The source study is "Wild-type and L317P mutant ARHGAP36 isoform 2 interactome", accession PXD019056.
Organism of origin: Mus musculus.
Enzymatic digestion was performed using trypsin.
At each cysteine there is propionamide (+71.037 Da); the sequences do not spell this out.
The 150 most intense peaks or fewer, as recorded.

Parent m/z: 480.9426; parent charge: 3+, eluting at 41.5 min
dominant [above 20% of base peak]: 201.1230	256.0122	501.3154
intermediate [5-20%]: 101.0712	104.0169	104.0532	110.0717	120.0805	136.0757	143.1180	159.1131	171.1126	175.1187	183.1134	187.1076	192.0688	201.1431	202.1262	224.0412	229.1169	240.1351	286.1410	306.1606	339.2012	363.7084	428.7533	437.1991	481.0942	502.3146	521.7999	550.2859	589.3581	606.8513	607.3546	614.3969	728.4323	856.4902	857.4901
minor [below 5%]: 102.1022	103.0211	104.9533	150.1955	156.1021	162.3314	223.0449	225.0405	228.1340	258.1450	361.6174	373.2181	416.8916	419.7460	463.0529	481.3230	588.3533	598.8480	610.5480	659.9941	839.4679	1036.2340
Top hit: DLGLSVQNLPTRK
ID confidence: very high
Elemental formula: C62H109N19O20
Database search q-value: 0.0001
Peak identities: 101.0712 = imm. Q, 143.1180 = int. LG-CO, 159.1131 = int. SV-CO, 171.1126 = int. LG, 187.1076 = int. SV, 201.1230 = a2, 202.1262 = a2 M+1, 228.1340 = int. VQ, 229.1169 = b2, 258.1450 = a3, 286.1410 = b3, 419.7460 = y7-H2O 2+, 428.7533 = y7 2+, 501.3154 = y4, 502.3146 = y4 M+1, 521.7999 = y9 2+, 606.8513 = y11 2+, 607.3546 = y11 2+ M+1, 614.3969 = y5, 728.4323 = y6, 839.4679 = y7-NH3, 856.4902 = y7, 857.4901 = y7 M+1